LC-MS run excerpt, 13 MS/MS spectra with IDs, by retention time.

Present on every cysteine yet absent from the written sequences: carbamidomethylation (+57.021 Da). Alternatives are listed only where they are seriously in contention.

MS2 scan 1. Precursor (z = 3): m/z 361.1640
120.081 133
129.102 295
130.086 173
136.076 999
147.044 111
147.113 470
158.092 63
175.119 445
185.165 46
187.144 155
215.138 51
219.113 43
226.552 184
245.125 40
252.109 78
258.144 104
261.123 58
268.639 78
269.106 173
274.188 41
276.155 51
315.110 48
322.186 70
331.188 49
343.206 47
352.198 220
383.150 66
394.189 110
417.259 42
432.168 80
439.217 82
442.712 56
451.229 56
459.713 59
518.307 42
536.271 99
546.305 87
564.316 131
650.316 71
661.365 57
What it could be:
1. YMHNPYEK (high, 99%)
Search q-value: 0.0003 | Observed mass: 1080.470 Da
Fragment assignments: 136.076 is Imm-Y | 147.113 is y1 | 129.102 is y1-H2O | 130.086 is y1-NH3 | 269.106 is internal MH | 394.189 is y6²⁺ | 258.144 is y2-H2O | 536.271 is y4 | 439.217 is y3 | 432.168 is b3 | 268.639 is y4²⁺ | 252.109 is internal HN | 650.316 is y5 | 383.150 is internal MHN | 459.713 is y7²⁺ | 261.123 is internal PY | 276.155 is y2

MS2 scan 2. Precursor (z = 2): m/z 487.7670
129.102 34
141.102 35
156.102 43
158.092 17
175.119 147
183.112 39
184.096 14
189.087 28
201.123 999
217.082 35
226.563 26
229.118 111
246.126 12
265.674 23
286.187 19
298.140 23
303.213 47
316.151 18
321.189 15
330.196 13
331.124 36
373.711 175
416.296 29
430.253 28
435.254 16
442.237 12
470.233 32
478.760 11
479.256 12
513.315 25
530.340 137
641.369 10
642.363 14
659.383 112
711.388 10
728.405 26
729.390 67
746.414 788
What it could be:
1. DISENIKR (high, 99%)
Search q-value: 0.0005 | Observed mass: 973.519 Da
Fragment assignments: 201.123 is a2 | 746.414 is y6 | 373.711 is y6²⁺ | 175.119 is y1 | 530.340 is y4 | 659.383 is y5 | 229.118 is b2 | 729.390 is y6-NH3 | 303.213 is y2 | 331.124 is internal SEN | 217.082 is internal SE | 416.296 is y3 | 189.087 is internal SE-CO | 430.253 is y7²⁺ | 728.405 is y6-H2O | 513.315 is y4-NH3 | 265.674 is y4²⁺ | 298.140 is b3-H2O | 286.187 is y2-NH3 | 316.151 is b3 | 158.092 is y1-NH3 | 321.189 is y5-H2O²⁺ | 330.196 is y5²⁺ | 479.256 is parent-NH3²⁺ | 478.760 is parent-H2O²⁺ | 641.369 is y5-H2O

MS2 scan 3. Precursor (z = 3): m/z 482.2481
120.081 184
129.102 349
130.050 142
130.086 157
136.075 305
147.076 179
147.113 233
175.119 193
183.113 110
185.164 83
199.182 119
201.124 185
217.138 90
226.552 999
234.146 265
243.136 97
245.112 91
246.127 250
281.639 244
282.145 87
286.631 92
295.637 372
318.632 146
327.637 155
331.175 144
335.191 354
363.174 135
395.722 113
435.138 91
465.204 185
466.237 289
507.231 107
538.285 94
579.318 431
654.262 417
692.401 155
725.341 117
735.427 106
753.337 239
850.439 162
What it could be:
1. TGHGPGM[Oxidation]VIIMTSK (high, 99%)
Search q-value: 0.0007 | Observed mass: 1443.722 Da
Fragment assignments: 579.318 is y5 | 654.262 is b7 | 335.191 is y3 | 129.102 is y1-H2O | 466.237 is y4 | 234.146 is y2 | 753.337 is b8 | 147.113 is y1 | 130.086 is y1-NH3 | 692.401 is y6 | 327.637 is b7²⁺ | 318.632 is b7-H2O²⁺ | 725.341 is a8 | 507.231 is b6 | 538.285 is y10-NH3²⁺ | 245.112 is b6-H2O²⁺

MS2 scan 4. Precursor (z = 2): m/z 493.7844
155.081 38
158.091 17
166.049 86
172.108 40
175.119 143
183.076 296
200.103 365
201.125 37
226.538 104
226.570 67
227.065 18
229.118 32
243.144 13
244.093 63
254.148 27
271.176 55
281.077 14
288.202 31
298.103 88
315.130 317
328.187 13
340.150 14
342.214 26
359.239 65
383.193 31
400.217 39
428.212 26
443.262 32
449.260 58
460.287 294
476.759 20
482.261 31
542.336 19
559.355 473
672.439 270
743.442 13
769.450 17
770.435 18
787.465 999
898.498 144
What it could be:
1. AQDIVTAIR (high, 99%)
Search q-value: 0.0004 | Observed mass: 985.554 Da
Fragment assignments: 787.465 is y7 | 559.355 is y5 | 200.103 is b2 | 315.130 is b3 | 183.076 is b2-NH3 | 460.287 is y4 | 672.439 is y6 | 898.498 is y8-NH3 | 175.119 is y1 | 298.103 is b3-NH3 | 359.239 is y3 | 244.093 is internal QD | 449.260 is y8-H2O²⁺ | 271.176 is y2-NH3 | 172.108 is a2 | 400.217 is a4 | 201.125 is internal VT | 443.262 is y4-NH3 | 229.118 is internal DI | 288.202 is y2 | 428.212 is b4 | 342.214 is y3-NH3 | 770.435 is y7-NH3 | 158.091 is y1-NH3 | 769.450 is y7-H2O | 328.187 is internal DIV

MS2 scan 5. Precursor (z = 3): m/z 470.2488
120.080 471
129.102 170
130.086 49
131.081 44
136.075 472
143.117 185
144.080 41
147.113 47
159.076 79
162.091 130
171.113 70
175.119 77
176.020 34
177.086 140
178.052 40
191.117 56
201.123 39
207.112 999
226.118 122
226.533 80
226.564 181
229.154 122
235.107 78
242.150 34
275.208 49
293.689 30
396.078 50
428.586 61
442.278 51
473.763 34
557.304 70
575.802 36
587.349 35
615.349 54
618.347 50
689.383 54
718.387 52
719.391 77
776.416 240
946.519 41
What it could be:
1. EGLYGISAEDVKK (high, 99%)
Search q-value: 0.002 | Observed mass: 1407.725 Da
Fragment assignments: 136.075 is Imm-Y | 776.416 is y7 | 129.102 is y1-H2O | 159.076 is a2 | 689.383 is y6 | 618.347 is y5 | 130.086 is y1-NH3 | 275.208 is y2 | 147.113 is y1 | 946.519 is y9 | 473.763 is y9²⁺

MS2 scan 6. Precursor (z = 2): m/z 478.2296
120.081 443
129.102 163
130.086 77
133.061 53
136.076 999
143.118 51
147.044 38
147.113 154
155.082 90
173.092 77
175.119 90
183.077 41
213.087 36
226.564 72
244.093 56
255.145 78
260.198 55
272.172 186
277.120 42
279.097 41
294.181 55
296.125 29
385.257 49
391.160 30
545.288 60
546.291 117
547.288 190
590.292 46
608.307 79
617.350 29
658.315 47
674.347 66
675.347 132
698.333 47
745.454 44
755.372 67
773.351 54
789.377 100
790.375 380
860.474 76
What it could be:
1. EAFENAFK (high, 98%)
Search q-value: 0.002 | Observed mass: 954.445 Da
Fragment assignments: 120.081 is Imm-F | 129.102 is y1-H2O | 147.113 is y1 | 608.307 is y5 | 173.092 is a2 | 130.086 is y1-NH3 | 755.372 is y6 | 294.181 is y2 | 590.292 is y5-H2O | 183.077 is b2-H2O | 391.160 is internal FEN

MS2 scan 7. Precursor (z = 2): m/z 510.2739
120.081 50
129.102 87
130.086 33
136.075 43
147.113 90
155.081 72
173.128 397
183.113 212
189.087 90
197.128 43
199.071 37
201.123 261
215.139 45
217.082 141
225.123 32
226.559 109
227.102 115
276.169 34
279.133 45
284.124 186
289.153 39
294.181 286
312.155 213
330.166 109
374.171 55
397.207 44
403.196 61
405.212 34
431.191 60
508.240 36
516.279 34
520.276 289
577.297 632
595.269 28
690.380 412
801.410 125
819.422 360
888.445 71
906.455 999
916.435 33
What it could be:
1. ISELGPEFK (high, 99%)
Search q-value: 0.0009 | Observed mass: 1018.533 Da
Fragment assignments: 906.455 is y8 | 577.297 is y5 | 690.380 is y6 | 173.128 is a2 | 819.422 is y7 | 520.276 is y4 | 294.181 is y2 | 201.123 is b2 | 312.155 is b3-H2O | 183.113 is b2-H2O | 284.124 is internal GPE | 217.082 is internal SE | 801.410 is y7-H2O | 227.102 is internal PE | 330.166 is b3 | 189.087 is internal SE-CO | 147.113 is y1 | 129.102 is y1-H2O | 155.081 is internal GP | 888.445 is y8-H2O | 431.191 is internal GPEF | 374.171 is internal PEF | 120.081 is Imm-F | 397.207 is internal ELGP | 289.153 is y5²⁺ | 199.071 is internal SE-H2O | 405.212 is y3-H2O | 276.169 is y2-H2O | 130.086 is y1-NH3

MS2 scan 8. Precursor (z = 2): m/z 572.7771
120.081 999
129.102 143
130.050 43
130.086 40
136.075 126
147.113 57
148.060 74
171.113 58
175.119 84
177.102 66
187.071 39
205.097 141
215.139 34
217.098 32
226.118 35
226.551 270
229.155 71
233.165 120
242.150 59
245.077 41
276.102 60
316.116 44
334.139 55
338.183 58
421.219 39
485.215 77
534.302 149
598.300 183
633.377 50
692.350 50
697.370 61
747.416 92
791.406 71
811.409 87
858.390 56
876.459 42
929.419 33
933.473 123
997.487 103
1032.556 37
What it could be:
1. FGENVLM[Oxidation]YR (high, 99%)
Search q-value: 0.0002 | Observed mass: 1143.540 Da
Fragment assignments: 120.081 is Imm-F | 598.300 is y4 | 534.302 is y4-CH4SO | 205.097 is b2 | 136.075 is Imm-Y | 933.473 is y8-CH4SO | 997.487 is y8 | 747.416 is y6-CH4SO | 811.409 is y6 | 175.119 is y1 | 485.215 is y3 | 177.102 is a2 | 697.370 is y5 | 338.183 is y2 | 334.139 is b3 | 876.459 is y7-CH4SO | 187.071 is internal GE | 421.219 is y3-CH4SO

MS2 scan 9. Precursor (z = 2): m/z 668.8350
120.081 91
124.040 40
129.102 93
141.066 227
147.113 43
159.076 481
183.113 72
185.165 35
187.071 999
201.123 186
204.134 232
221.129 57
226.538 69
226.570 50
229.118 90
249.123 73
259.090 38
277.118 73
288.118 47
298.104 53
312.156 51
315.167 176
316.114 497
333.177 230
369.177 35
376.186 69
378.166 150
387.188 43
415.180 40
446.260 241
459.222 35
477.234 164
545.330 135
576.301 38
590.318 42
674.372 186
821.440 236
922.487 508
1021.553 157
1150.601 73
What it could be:
1. GEEVTFEVIEGK (high, 99%)
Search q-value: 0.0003 | Observed mass: 1335.655 Da
Fragment assignments: 187.071 is b2 | 922.487 is y8 | 316.114 is b3 | 159.076 is a2 | 446.260 is y4 | 821.440 is y7 | 204.134 is y2 | 333.177 is y3 | 201.123 is internal VT | 674.372 is y6 | 315.167 is y3-H2O | 477.234 is internal EVTF | 1021.553 is y9 | 378.166 is internal TFE | 545.330 is y5 | 129.102 is y1-H2O | 120.081 is Imm-F | 229.118 is internal EV | 249.123 is internal TF | 1150.601 is y10 | 277.118 is internal FE | 183.113 is internal VT-H2O | 376.186 is internal FEV | 221.129 is internal TF-CO | 298.104 is b3-H2O | 288.118 is a3 | 147.113 is y1 | 387.188 is a4 | 415.180 is b4 | 259.090 is internal EE

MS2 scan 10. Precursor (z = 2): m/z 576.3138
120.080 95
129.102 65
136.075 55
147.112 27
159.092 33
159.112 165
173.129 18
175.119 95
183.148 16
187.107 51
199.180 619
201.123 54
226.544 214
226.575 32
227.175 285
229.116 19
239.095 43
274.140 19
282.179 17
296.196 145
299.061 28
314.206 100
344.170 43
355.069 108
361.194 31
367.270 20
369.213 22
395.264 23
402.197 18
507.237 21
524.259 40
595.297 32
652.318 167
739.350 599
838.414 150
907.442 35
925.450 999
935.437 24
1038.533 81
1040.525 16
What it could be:
1. LLSVSGAYWR (high, 99%)
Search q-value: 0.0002 | Observed mass: 1150.613 Da
Fragment assignments: 925.450 is y8 | 199.180 is a2 | 739.350 is y6 | 227.175 is b2 | 652.318 is y5 | 159.112 is internal SV-CO | 838.414 is y7 | 296.196 is b3-H2O | 314.206 is b3 | 175.119 is y1 | 1038.533 is y9 | 136.075 is Imm-Y | 201.123 is internal LS | 187.107 is internal SV | 344.170 is y2-NH3 | 524.259 is y3 | 907.442 is y8-H2O | 159.092 is Imm-W | 595.297 is y4 | 361.194 is y2 | 395.264 is b4-H2O | 507.237 is y3-NH3 | 274.140 is internal SVS | 173.129 is internal LS-CO

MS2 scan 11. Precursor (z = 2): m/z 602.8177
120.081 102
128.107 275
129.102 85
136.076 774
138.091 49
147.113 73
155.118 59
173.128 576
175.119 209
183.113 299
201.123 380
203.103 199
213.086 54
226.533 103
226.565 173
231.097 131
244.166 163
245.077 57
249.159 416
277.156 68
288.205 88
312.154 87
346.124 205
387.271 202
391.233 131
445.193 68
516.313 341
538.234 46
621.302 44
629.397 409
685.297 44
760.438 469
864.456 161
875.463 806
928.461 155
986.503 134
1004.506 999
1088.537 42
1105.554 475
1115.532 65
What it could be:
1. VTEDMLEVLR (high, 99%)
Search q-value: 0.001 | Observed mass: 1203.621 Da
Fragment assignments: 1004.506 is y8 | 875.463 is y7 | 173.128 is a2 | 1105.554 is y9 | 760.438 is y6 | 629.397 is y5 | 201.123 is b2 | 516.313 is y4 | 183.113 is b2-H2O | 175.119 is y1 | 346.124 is internal TED | 387.271 is y3 | 203.103 is internal TE-CO | 986.503 is y8-H2O | 231.097 is internal TE | 288.205 is y2 | 312.154 is b3-H2O | 445.193 is b4 | 245.077 is internal ED | 213.086 is internal TE-H2O | 1088.537 is y9-NH3

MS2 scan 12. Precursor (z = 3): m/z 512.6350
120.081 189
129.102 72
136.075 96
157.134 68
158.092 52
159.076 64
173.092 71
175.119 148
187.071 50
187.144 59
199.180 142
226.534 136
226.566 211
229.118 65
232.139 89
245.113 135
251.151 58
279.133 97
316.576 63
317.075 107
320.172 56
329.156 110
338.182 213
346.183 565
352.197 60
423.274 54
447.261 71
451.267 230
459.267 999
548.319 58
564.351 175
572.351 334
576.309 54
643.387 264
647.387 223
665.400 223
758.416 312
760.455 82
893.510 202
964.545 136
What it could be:
1. VTHLLTIDALINGR (high, 99%)
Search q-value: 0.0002 | Observed mass: 1534.883 Da
Fragment assignments: 459.267 is y4 | 346.183 is y3 | 572.351 is y5 | 758.416 is y7 | 643.387 is y6 | 451.267 is b4 | 647.387 is b6-H2O | 665.400 is b6 | 338.182 is b3 | 893.510 is b8 | 564.351 is b5 | 175.119 is y1 | 964.545 is b9 | 329.156 is y3-NH3 | 232.139 is y2 | 447.261 is b8²⁺ | 229.118 is internal ID | 159.076 is internal DA-CO | 352.197 is internal THL | 251.151 is internal HL | 320.172 is b3-H2O | 423.274 is a4 | 158.092 is y1-NH3 | 187.071 is internal DA

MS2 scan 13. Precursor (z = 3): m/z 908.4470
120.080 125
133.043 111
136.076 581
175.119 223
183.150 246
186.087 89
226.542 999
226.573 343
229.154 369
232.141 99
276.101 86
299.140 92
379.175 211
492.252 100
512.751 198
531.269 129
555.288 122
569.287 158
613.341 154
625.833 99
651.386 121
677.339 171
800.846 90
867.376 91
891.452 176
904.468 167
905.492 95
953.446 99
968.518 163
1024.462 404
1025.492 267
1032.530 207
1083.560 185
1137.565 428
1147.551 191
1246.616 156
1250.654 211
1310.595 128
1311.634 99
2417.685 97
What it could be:
1. IAQM[Oxidation]AHEVGALLYYDGANLNAIM[Oxidation]GR (high, 99%)
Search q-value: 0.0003 | Observed mass: 2722.319 Da
Fragment assignments: 136.076 is Imm-Y | 1137.565 is b11 | 175.119 is y1 | 379.175 is y3 | 1250.654 is b12 | 1032.530 is y10 | 512.751 is b10²⁺ | 1147.551 is y11 | 1083.560 is y11-CH4SO | 677.339 is y6 | 904.468 is y8 | 569.287 is b11²⁺ | 1246.616 is b23²⁺ | 613.341 is y6-CH4SO | 531.269 is b5 | 1310.595 is y12 | 492.252 is y4 | 625.833 is b12²⁺ | 232.141 is y2 | 953.446 is b9 | 186.087 is internal AN | 276.101 is internal QM[Oxidation]

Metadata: Origin (species): Fervidobacterium changbaicum. Sample conditions: strain: CBS-1; genome: CP026721. Protease used: trypsin. The measurements were made on Orbitrap Exploris 480.